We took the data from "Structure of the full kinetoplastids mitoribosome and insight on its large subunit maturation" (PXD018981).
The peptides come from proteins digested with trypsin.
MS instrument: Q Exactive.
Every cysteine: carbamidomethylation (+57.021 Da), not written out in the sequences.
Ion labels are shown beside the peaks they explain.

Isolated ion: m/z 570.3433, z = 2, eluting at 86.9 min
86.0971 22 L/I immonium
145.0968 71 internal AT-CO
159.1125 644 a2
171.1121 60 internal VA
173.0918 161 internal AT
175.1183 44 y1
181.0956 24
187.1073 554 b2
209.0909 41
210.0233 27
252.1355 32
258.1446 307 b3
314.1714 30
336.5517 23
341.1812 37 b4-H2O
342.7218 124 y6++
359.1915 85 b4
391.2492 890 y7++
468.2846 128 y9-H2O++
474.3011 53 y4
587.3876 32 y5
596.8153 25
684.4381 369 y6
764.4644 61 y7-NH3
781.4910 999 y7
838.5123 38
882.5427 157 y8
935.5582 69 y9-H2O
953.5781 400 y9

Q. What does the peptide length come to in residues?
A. Number of residues: 11.

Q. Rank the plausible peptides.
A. SVATPPISVIR - 99%